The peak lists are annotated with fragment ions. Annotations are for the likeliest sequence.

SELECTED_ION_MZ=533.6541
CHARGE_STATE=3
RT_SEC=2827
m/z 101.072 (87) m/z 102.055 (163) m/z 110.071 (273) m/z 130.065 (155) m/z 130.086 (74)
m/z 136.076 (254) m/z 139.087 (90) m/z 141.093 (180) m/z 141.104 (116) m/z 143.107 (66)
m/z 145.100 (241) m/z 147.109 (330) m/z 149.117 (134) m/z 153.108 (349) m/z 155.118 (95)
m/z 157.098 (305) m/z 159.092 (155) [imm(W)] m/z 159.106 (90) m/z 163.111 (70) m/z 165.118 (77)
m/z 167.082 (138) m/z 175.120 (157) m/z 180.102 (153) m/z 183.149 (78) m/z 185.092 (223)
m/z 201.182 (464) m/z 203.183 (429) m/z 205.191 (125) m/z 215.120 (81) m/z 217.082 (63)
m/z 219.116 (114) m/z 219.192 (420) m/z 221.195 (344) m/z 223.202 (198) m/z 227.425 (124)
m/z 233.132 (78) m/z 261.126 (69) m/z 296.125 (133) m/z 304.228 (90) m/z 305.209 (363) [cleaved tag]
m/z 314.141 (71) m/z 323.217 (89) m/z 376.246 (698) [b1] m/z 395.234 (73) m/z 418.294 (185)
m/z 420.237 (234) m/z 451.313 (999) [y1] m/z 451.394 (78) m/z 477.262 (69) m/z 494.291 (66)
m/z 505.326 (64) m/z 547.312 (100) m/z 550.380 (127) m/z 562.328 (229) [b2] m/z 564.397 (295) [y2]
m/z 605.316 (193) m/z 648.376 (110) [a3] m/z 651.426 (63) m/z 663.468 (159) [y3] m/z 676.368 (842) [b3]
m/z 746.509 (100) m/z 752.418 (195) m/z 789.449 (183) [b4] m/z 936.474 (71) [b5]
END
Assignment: (itraq8)-AWNIM(ox)VLK(itraq8) [0.99]
Observed mass: 1597.940 Da
Order not fixed by the main ion series: none

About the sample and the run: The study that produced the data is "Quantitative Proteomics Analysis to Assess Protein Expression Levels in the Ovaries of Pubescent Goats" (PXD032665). Sample: Capra hircus. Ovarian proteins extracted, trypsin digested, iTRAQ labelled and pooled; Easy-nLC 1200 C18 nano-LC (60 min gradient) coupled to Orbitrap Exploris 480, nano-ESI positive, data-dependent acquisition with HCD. Sample details: strain: Anhui white goat; material: ovary; itraq mix: prepubertal and pubertal ovaries. Proteins were cut into peptides with trypsin.